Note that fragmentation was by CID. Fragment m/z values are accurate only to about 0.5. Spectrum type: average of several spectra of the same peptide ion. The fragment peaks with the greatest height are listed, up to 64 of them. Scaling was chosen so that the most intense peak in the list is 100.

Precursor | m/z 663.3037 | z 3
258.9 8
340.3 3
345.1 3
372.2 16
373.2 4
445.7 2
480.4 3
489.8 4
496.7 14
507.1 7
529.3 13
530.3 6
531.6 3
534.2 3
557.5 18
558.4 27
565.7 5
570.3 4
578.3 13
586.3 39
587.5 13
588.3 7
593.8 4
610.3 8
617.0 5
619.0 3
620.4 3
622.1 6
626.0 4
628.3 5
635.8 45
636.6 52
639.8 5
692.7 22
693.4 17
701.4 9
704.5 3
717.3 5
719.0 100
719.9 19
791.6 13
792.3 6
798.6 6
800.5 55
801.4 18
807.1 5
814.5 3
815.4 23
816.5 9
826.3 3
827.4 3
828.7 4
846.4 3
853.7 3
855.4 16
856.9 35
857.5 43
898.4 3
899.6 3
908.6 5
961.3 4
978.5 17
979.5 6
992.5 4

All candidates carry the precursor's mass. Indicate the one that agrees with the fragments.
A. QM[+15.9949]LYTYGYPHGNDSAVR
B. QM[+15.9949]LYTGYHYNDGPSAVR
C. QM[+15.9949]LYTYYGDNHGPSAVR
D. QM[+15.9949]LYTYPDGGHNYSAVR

Selected: B, QM[+15.9949]LYTGYHYNDGPSAVR.

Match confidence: very high, 99%
Identified fragments: 719.0 y13^2, 800.5 y14^2, 586.3 y6, 856.9 y15^2, 558.4 y10^2, 815.4 y8, 692.7 b11-18^2, 978.5 y9, 855.4 b7-18, 372.2 b3-17, 496.7 b8-18^2, 529.3 y5, 791.6 y14-18^2, 578.3 b9-18^2, 816.5 y8 13C, 701.4 y7, 530.3 y5 13C, 979.5 y9 13C, 639.8 y11^2, 489.8 y9^2, 373.2 b3-17 13C